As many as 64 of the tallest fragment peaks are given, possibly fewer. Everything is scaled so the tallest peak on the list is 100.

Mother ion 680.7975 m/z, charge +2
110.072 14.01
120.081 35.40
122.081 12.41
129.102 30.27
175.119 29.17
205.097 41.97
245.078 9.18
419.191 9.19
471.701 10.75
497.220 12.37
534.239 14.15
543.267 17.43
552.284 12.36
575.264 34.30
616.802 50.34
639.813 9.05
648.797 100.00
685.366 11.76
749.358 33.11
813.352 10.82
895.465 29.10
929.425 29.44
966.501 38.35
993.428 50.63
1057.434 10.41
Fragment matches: 175.119 y1 +R | 813.352 y6 | 471.701 y7^2 +E | 205.097 b2 +FG | 419.191 b4 +VD | 1057.434 b9 | 749.358 y6-64 | 993.428 y8-64 | 648.797 parent-64^2 | 120.081 immonium F
Suggested sequence: FGVDESKM[+15.9949]M[+15.9949]ER (high)
Chemical formula: C55H89N15O21S2
Precursor error: +0.4 ppm
Precursor neutral mass: 1359.580 Da
Residues the ladder does not order: F1-G2, V3-D4, S6-M9

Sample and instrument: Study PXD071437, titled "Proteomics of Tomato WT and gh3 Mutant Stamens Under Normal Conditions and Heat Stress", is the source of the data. Sample origin: Solanum lycopersicum. Sample conditions: strain: Micro-Tom; material: stamens from 10 mm floral buds. The proteins had been digested by trypsin. Acquisition instrument: Q Exactive.